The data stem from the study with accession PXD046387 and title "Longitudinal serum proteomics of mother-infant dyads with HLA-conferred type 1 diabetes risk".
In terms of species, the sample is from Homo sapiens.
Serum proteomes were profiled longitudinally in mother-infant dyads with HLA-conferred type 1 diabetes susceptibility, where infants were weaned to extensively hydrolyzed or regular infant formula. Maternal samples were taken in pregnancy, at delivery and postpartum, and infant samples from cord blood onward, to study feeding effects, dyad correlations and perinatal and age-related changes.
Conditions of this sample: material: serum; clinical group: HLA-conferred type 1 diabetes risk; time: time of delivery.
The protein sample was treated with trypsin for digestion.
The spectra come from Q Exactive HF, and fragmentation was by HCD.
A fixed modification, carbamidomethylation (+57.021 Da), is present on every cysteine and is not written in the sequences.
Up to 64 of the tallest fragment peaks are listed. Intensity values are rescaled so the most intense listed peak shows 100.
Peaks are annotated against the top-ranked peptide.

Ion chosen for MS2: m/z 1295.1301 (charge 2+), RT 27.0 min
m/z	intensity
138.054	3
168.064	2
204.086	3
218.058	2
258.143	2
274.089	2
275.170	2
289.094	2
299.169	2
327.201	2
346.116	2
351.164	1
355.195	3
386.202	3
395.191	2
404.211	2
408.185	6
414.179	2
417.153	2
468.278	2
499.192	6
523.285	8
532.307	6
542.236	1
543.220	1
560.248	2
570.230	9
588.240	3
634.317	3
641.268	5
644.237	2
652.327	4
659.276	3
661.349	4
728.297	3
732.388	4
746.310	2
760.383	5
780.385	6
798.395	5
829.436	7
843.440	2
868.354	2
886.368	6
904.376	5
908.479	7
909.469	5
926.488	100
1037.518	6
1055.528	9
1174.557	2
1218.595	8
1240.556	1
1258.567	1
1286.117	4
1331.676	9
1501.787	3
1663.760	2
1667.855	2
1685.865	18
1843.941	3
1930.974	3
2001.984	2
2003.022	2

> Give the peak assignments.
* 275.170 = y2
* 404.211 = y3
* 532.307 = y4
* 661.349 = y5
* 732.388 = y6
* 829.436 = y7
* 926.488 = y8
* 1055.528 = y9
* 1218.595 = y10
* 1331.676 = y11
* 1501.787 = y13
* 1685.865 = y15
* 843.440 = y15^2
* 1843.941 = y17
* 1930.974 = y18
* 2001.984 = y19
* 588.240 = b6
* 659.276 = b7
* 746.310 = b8
* 904.376 = b10
* 1258.567 = b14
* 1663.760 = b17
* 258.143 = y2-NH3
* 386.202 = y3-H2O
* 908.479 = y8-H2O
* 909.469 = y8-NH3
* 1037.518 = y9-H2O
* 1667.855 = y15-H2O
* 499.192 = b5-H2O
* 570.230 = b6-H2O
* 641.268 = b7-H2O
* 728.297 = b8-H2O
* 886.368 = b10-H2O
* 1240.556 = b14-H2O
* 560.248 = a6
* 1286.117 = prec-H2O^2
* 218.058 = int. GC
* 289.094 = int. CGA
* 346.116 = int. GCGA
* 355.195 = int. PSGI
* 395.191 = int. EPPA
* 468.278 = int. PSGIL
* 523.285 = int. PPAEK
* 652.327 = int. PPAEKE

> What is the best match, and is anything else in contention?
ELGCGAASGTPSGILYEPPAEKEQK (prob. 99%)

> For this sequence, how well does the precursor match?
The calculated m/z is 1295.1287, so the error is +1.1 ppm.

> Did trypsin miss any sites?
The count is 1, after K22.

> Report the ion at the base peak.
The m/z 926.488 peak is y8, meaning the last 8 residues (PPAEKEQK), charge 1+.